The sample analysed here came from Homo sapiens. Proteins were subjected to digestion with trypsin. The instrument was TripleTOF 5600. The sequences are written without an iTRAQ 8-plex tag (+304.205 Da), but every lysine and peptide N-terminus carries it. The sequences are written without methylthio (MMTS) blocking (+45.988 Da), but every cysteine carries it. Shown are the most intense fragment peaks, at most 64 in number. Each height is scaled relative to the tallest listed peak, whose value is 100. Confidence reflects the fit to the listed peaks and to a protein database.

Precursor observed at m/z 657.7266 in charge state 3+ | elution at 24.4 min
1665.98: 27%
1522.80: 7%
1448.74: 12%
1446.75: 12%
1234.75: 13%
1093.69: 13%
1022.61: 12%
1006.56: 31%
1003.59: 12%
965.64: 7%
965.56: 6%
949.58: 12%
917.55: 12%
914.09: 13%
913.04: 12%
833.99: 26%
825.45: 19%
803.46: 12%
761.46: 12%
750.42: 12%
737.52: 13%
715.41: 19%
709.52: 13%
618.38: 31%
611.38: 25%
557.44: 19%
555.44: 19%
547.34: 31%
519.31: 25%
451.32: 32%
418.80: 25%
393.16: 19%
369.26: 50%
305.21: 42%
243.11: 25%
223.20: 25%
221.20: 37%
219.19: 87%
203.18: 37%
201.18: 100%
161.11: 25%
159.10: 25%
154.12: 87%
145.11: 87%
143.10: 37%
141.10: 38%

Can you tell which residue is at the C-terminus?
Lysine, written K.

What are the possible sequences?
KVEGAQNQGK
Assignment confidence: 0.99

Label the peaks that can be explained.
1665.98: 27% [unknown]
1522.80: 7% [unknown]
1448.74: 12% [unknown]
1446.75: 12% [unknown]
1234.75: 13% [unknown]
1093.69: 13% [b5]
1022.61: 12% [unknown]
1006.56: 31% [y7]
1003.59: 12% [unknown]
965.64: 7% [b3]
965.56: 6% [unknown]
949.58: 12% [unknown]
917.55: 12% [unknown]
914.09: 13% [unknown]
913.04: 12% [unknown]
833.99: 26% [unknown]
825.45: 19% [unknown]
803.46: 12% [unknown]
761.46: 12% [unknown]
750.42: 12% [unknown]
737.52: 13% [b1]
715.41: 19% [unknown]
709.52: 13% [a1]
618.38: 31% [unknown]
611.38: 25% [b6^2]
557.44: 19% [unknown]
555.44: 19% [unknown]
547.34: 31% [b5^2]
519.31: 25% [unknown]
451.32: 32% [y1]
418.80: 25% [b2^2]
393.16: 19% [unknown]
369.26: 50% [b1^2]
305.21: 42% [whole tag]
243.11: 25% [unknown]
223.20: 25% [unknown]
221.20: 37% [unknown]
219.19: 87% [unknown]
203.18: 37% [unknown]
201.18: 100% [unknown]
161.11: 25% [unknown]
159.10: 25% [unknown]
154.12: 87% [unknown]
145.11: 87% [unknown]
143.10: 37% [unknown]
141.10: 38% [unknown]